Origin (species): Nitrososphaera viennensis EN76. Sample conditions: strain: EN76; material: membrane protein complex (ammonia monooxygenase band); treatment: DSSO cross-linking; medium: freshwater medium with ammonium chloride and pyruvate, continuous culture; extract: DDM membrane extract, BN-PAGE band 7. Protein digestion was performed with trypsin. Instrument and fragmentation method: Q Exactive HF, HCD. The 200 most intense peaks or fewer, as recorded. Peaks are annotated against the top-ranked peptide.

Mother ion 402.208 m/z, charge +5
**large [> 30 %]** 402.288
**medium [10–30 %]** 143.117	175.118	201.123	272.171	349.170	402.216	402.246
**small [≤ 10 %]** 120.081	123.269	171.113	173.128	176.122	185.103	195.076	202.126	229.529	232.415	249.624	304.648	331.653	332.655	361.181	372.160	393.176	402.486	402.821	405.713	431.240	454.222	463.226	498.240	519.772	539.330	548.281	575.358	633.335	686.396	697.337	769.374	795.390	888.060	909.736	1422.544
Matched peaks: 143.117: int. GL-28, 171.113: int. GL, 173.128: a2, 175.118: y1, 176.122: y1 isotope, 201.123: b2, 249.624: y4^2+, 304.648: y5-18^2+, 349.170: y6^2+, 361.181: y3, 405.713: y7^2+, 454.222: y8-18^2+, 463.226: y8^2+, 498.240: y4, 519.772: y9^2+, 548.281: y10^2+, 697.337: y6, 795.390: b7-18
Putative IDs: {"VTPKEEEVGLDLAQHGER": "very strong"}
PTMs: none; Formula: C85H139N25O31; Calculated mass: 2006.0069 Da; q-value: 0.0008; Source protein: Ammonium transporter (amt1, A0A060HFT5); Residues: 480-497; Species: Nitrososphaera viennensis; Measured neutral mass: 2006.004 Da